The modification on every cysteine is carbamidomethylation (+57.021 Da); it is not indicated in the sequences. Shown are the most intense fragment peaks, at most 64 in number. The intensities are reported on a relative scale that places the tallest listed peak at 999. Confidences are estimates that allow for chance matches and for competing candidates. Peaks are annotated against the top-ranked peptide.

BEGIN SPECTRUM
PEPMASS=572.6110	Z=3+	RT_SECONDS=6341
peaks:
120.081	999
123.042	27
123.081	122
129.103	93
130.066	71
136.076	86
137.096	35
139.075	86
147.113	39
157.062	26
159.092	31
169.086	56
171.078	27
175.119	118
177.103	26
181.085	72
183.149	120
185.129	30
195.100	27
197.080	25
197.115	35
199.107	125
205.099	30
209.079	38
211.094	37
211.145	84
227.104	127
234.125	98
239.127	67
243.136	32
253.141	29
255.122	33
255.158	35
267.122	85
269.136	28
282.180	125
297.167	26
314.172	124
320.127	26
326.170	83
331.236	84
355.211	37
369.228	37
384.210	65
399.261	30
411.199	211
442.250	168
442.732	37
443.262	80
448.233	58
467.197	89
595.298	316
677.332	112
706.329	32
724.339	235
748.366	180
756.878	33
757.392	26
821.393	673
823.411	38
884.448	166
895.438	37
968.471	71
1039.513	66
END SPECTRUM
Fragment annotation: y1 175.12, y3 448.23, y4 595.30, y5 724.34, y6 821.39, y6^2+ 411.20, y7 968.47, y8 1039.51, b2 205.10, b4 467.20, b6 677.33, b7 748.37, b8 895.44, y5-H2O 706.33, a2 177.10, internal PL-CO 183.15, internal LA 185.13, internal PE-CO 199.11, internal PL 211.15, internal PE 227.10, internal PLA 282.18, internal GFD 320.13, internal DPL 326.17, Imm-F 120.08, Imm-W 159.09
Putative peptide: FGFDPLAFPEFSWR (0.99)
Modifications: none; Chemical formula: C86H110N18O20; Theoretical neutral mass: 1714.8144 Da; Error: -1.9 ppm; Matched intensity: 64%; Backbone bonds with an ion: 9 of 13; Source protein: Laminin subunit alpha-3 (LAMA3, Q16787); Protein positions: 746-759; Species: Homo sapiens; Residues the ladder does not order: F1-G2, F3-D4, P5-L6, S12-W13

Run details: Sample: Homo sapiens. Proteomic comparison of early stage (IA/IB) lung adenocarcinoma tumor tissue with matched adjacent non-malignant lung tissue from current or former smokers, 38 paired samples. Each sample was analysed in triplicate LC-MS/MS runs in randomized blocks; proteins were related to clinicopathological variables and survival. Sample conditions: material: lung tissue; clinical group: adjacent non-malignant lung tissue; method: nanoLC-MS/MS, Q Exactive Plus, data-dependent, label-free. Protein digestion was performed with trypsin. The fragmentation method was HCD.